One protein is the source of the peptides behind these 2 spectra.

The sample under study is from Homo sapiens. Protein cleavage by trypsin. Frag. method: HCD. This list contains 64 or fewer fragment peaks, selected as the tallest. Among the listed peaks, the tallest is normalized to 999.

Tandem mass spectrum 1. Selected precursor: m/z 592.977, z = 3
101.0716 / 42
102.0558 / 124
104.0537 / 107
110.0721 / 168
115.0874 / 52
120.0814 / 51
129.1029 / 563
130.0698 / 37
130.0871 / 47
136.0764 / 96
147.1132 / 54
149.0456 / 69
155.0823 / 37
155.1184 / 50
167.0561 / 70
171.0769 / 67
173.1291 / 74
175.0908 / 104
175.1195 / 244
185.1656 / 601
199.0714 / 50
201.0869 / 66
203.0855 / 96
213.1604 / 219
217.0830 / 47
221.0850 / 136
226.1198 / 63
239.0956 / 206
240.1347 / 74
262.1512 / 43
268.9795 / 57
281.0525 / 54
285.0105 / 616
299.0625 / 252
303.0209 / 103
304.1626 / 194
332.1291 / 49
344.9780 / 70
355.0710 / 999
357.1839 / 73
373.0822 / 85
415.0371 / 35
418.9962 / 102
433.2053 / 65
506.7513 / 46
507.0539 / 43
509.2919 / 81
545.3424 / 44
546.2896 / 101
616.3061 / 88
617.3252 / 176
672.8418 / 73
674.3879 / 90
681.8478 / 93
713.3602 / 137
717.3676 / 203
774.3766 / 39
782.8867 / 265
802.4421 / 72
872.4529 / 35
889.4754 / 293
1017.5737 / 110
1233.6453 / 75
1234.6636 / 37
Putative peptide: LVMAESEKSQKLEER
How sure: 0.99
Marked peaks: {"immonium Q": 101.0716, "immonium E": 102.0558, "immonium M": 104.0537, "y1+": 175.1195, "a2+": 185.1656, "b2+": 213.1604, "y2+": 304.1626, "int. MAE": 332.1291, "y3+": 433.2053, "y8++": 509.2919, "y4+": 546.2896, "y10++": 617.3252, "y11-H2O++": 672.8418, "y5+": 674.3879, "y11++": 681.8478, "y12++": 717.3676, "y13-NH3++": 774.3766, "y13++": 782.8867, "y6+": 802.4421, "y7-NH3+": 872.4529, "y7+": 889.4754, "y8+": 1017.5737, "y10+": 1233.6453}

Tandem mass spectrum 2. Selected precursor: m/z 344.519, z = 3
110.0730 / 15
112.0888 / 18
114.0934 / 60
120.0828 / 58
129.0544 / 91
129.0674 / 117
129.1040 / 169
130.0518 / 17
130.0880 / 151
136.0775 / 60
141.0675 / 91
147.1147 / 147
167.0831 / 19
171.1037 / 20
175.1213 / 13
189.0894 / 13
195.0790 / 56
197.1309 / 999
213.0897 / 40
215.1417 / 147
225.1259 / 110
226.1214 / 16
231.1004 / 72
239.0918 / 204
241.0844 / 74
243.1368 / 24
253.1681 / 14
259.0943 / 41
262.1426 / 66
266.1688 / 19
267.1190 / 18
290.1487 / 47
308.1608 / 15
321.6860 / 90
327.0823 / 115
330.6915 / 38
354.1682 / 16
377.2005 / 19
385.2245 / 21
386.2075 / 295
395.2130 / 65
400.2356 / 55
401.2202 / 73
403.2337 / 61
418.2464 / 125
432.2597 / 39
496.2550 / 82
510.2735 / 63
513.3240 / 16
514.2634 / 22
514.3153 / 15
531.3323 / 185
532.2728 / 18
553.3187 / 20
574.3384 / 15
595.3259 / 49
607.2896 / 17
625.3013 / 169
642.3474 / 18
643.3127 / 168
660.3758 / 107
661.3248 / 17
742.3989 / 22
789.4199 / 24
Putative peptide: ELEELRDK
How sure: 0.99
Marked peaks: {"immonium R-NH3": 112.0888, "y1-H2O+": 129.1040, "y1-NH3+": 130.0880, "y1+": 147.1147, "a2+": 215.1417, "b2-H2O+": 225.1259, "b2+": 243.1368, "y2+": 262.1426, "y4++": 266.1688, "y5-H2O++": 321.6860, "y5++": 330.6915, "b3-H2O+": 354.1682, "b6-NH3++": 377.2005, "int. LRD": 385.2245, "y6-H2O++": 386.2075, "y6++": 395.2130, "y3-H2O+": 400.2356, "y3-NH3+": 401.2202, "y3+": 418.2464, "y4-H2O+": 513.3240, "y4+": 531.3323, "y5+": 660.3758, "y6+": 789.4199}

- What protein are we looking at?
  Nuclear mitotic apparatus protein 1 (NUMA1, Q14980).